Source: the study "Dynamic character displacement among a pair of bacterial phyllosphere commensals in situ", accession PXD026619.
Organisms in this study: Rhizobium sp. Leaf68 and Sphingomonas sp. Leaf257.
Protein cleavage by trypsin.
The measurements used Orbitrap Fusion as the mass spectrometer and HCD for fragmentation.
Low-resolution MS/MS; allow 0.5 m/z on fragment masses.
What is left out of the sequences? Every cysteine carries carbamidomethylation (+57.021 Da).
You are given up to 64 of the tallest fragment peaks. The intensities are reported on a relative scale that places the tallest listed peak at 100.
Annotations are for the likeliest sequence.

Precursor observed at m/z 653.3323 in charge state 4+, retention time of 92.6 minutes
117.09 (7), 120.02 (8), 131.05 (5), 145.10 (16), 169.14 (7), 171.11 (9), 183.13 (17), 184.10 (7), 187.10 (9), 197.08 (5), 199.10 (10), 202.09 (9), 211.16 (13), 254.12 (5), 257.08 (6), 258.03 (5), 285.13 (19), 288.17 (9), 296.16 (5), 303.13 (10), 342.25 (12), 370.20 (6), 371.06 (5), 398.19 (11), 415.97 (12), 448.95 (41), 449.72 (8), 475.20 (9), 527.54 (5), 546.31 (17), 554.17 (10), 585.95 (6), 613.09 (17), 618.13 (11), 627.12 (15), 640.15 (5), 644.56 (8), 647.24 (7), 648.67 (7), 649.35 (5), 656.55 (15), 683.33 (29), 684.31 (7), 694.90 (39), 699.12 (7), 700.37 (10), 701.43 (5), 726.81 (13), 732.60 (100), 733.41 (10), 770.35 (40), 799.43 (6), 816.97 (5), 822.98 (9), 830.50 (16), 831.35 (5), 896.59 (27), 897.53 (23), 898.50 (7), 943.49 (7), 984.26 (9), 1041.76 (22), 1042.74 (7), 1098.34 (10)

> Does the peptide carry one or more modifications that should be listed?
No modification to report.

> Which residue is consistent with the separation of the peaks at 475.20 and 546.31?
That is a gap of 71.11, so it matches alanine (A) (residue mass 71.04).

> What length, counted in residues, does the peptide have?
Peptide length = 23 residues.

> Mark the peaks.
475.20,y3+ +WNR
546.31,y4+ +A
683.33,y5+ +H
342.25,y5++
943.49,y7+ +IF
585.95,y9++ +VQ
699.12,y11++ +PE
618.13,y15+++
984.26,y16++ +D
1041.76,y17++ +D
694.90,y17+++
1098.34,y18++ +I
732.60,y18+++
822.98,y21+++ +GTI
145.10,b2+ +SG
202.09,b3+ +G
303.13,b4+ +T
285.13,b4-H2O+
398.19,b5-H2O+
117.09,a2+
415.97,y6++ or b9++
656.55,b13++ or y16+++
770.35,b15++ or y19+++
830.50,y6+ or b9+
120.02,imm F
684.31,y5+ 13C

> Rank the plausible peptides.
  SGGTIIDDAERVPEVQIFHAWNR (confidence 99%)

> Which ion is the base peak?
m/z 732.60, ion y18+++, the last 18 residues (IDDAERVPEVQIFHAWNR), charge 3+.

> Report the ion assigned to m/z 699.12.
m/z 699.12 is assigned as y11++, that is, the last 11 residues (PEVQIFHAWNR), charge 2+.

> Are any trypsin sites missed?
The chain stayed uncut after R11, which makes 1.

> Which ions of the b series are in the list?
b2, b3 and b4.